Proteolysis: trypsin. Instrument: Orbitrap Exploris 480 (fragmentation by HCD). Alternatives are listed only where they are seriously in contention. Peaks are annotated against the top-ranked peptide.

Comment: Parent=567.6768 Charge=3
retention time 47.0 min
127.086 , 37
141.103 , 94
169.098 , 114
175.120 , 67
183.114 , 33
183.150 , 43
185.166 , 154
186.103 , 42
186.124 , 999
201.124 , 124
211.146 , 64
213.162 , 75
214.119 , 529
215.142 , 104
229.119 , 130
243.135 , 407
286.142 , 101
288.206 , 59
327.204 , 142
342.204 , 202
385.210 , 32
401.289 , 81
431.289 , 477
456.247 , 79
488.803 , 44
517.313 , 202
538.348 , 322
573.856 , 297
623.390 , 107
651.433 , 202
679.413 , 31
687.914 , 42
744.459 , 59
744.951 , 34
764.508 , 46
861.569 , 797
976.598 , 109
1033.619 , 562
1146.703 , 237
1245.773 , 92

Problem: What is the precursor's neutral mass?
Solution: Mass (neutral) 1700.009 Da, computed as (m/z − 1.00728) × 3.

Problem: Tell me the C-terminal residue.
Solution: It is arginine (R).

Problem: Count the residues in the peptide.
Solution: The peptide is 15 residues long.

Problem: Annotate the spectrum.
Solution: 175.12 -> y1 +R; 288.21 -> y2 +L; 401.29 -> y3 +L; 538.35 -> y4 +H; 651.43 -> y5 +I; 861.57 -> y7 +PL; 431.29 -> y7^2+; 976.60 -> y8 +D; 488.80 -> y8^2+; 1033.62 -> y9 +G; 517.31 -> y9^2+; 1146.70 -> y10 +I; 573.86 -> y10^2+; 1245.77 -> y11 +V; 623.39 -> y11^2+; 687.91 -> y12^2+ +E; 744.46 -> y13^2+ +I; 214.12 -> b2 +NV; 327.20 -> b3 +I; 456.25 -> b4 +E; 186.12 -> a2; 183.15 -> internal-PL-28; 185.17 -> internal-VI-28; 201.12 -> internal-EV-28; 211.15 -> internal-PL; 213.16 -> internal-VI; 215.14 -> internal-IE-28; 229.12 -> internal-EV; 243.14 -> internal-IE; 286.14 -> internal-IGD; 342.20 -> internal-VIE; 385.21 -> internal-VIGD

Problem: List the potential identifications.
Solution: NVIEVIGDPLIHLLR
P(correct): 99%

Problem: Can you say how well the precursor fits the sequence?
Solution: The calculated m/z comes out at 567.6734, for an error of +5.9 ppm.

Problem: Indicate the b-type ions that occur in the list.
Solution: b2, b3 and b4.